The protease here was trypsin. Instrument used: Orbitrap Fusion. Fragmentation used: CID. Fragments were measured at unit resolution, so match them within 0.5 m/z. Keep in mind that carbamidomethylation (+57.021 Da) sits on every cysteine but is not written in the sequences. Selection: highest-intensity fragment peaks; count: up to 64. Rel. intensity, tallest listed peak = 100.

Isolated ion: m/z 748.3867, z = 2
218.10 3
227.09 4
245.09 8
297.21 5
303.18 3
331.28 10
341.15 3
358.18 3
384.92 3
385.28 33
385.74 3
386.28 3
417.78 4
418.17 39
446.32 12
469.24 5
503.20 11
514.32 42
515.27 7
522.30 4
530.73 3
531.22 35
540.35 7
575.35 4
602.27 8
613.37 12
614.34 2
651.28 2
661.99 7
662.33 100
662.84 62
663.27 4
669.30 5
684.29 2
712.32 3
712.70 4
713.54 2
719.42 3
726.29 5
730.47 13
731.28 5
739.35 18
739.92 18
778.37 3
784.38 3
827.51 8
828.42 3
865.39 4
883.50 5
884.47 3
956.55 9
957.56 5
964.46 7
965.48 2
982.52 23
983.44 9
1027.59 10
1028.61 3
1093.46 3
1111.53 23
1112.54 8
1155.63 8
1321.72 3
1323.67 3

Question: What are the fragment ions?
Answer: 385.28 is y3 +PIR, 514.32 is y4 +E, 613.37 is y5 +V, 712.32 is y6 +V, 827.51 is y7 +D, 956.55 is y8 +E, 1027.59 is y9 +A, 1155.63 is y10 +Q, 1323.67 is y12 +PA, 662.33 is y12++, 341.15 is b4, 469.24 is b5 +Q, 540.35 is b6 +A, 669.30 is b7 +E, 784.38 is b8 +D, 883.50 is b9 +V, 982.52 is b10 +V, 1111.53 is b11 +E, 1321.72 is b13 +PI, 522.30 is b6-H2O, 651.28 is b7-H2O, 865.39 is b9-H2O, 964.46 is b10-H2O, 1093.46 is b11-H2O, 739.35 is prec-H2O++, 515.27 is y4 13C, 614.34 is y5 13C, 828.42 is y7 13C, 884.47 is b9 13C, 957.56 is y8 13C, 983.44 is b10 13C, 1028.61 is y9 13C, 1112.54 is b11 13C

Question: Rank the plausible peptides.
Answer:
- ATPAQAEDVVEPIR	99%

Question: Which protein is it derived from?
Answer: Dihydrolipoamide acetyltransferase component of pyruvate dehydrogenase complex (AB1Y20_007588, A0AB34IVB1), residues 326 to 339.

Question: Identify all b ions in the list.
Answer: b4, b5, b6, b7, b8, b9, b10, b11 and b13.

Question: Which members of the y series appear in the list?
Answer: y3, y4, y5, y6, y7, y8, y9, y10 and y12.